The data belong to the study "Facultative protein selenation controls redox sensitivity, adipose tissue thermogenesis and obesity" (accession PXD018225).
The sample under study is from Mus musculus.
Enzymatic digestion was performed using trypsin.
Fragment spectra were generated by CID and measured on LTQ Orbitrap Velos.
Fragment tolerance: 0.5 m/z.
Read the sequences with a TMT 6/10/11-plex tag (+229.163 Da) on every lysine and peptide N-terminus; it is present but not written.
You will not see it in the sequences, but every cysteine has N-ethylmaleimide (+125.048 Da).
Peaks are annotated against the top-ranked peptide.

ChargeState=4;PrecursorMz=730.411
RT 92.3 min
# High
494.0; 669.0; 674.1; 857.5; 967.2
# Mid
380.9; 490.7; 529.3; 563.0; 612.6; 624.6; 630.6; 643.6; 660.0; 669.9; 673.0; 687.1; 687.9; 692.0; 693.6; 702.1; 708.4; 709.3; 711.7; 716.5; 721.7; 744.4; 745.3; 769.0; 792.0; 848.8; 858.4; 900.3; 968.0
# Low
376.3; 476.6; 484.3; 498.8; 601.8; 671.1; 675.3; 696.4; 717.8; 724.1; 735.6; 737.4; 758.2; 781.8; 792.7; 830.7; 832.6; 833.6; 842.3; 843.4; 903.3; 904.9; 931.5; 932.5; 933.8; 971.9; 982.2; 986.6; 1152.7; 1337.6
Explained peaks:
y1+ +K	376.3
y4++ +LRD	380.9
y6+ +PE	986.6
y6++	494.0
y9++ +GTD	630.6
y10++ +L	687.1
y11++ +P	735.6
y11+++	490.7
y12++ +L	792.0
b7++	563.0
b8++ +V	612.6
b9++ +L	669.0
b12++ +LPL	830.7
b15++ +GTD	967.2
b10-H2O++	716.5
Putative peptide: MRDSYIEVLLPLGTDPELRDK (firm)
Calculated mass: 2917.5989 Da
Explained intensity: 39%
Backbone bonds with an ion: 9 of 20
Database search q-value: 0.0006
From protein: Acyl-coenzyme A thioesterase 9, mitochondrial (Acot9, Q9R0X4)
Stretches of unproven order: M1-E7, G13-D15, P16-E17, L18-D20